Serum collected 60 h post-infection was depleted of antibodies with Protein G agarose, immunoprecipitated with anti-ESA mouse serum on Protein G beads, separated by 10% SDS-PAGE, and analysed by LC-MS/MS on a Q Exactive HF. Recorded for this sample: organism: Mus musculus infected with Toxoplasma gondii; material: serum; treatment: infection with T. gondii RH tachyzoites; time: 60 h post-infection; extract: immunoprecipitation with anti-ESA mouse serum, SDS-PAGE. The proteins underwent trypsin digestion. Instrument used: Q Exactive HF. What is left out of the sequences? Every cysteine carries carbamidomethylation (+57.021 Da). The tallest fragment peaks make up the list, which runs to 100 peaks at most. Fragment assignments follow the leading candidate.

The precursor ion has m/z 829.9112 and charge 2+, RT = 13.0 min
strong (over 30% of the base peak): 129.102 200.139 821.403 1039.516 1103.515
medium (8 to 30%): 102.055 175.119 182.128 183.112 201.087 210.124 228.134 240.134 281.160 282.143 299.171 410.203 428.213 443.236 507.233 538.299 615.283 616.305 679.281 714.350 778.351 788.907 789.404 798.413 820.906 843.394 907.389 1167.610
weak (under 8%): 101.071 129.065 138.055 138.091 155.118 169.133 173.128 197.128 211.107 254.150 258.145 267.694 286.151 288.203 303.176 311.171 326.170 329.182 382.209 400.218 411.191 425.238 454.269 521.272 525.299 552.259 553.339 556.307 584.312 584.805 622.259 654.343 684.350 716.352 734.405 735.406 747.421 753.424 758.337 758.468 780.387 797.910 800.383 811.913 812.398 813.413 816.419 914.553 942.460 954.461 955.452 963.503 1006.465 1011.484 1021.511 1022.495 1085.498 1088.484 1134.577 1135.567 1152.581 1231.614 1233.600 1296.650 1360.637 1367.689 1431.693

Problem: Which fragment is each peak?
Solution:
y1 175.119
y2 303.176
y4 507.233
y5 622.259
y6 679.281
y7 778.351
y8 907.389
y9 1006.465
y10 1103.515
y10++ 552.259
y11 1231.614
y11++ 616.305
y12 1360.637
y13 1431.693
y13++ 716.352
b2 228.134
b3 299.171
b4 428.213
b5 556.307
b11 1152.581
y2-NH3 286.151
y4-CH4SO 443.236
y6-CH4SO 615.283
y7-CH4SO 714.350
y8-CH4SO 843.394
y9-CH4SO 942.460
y10-CH4SO 1039.516
y10-H2O 1085.498
y11-CH4SO 1167.610
y11-CH4SO++ 584.312
y12-CH4SO 1296.650
y13-CH4SO 1367.689
y13-CH4SO++ 684.350
b2-H2O 210.124
b2-NH3 211.107
b3-H2O 281.160
b3-NH3 282.143
b4-H2O 410.203
b4-NH3 411.191
b5-H2O 538.299
b7-NH3 735.406
b9-NH3 963.503
b11-H2O 1134.577
b11-NH3 1135.567
a1 101.071
a2 200.139
a4 400.218
prec-CH4SO++ 797.910
prec-H2O++ 820.906
prec-NH3++ 821.403
PV-CO internal 169.133
PV internal 197.128
AE internal 201.087
EK-H2O internal 240.134
EK internal 258.145
AEK-H2O internal 311.171
PVE internal 326.170
AEK internal 329.182
PVEV internal 425.238
immonium E 102.055
prec-CH4SO++ iso1 798.413

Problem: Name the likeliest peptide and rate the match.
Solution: QVAEKPVEVGDGM[Oxidation]QR, 0.99

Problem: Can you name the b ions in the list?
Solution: b2, b3, b4, b5 and b11.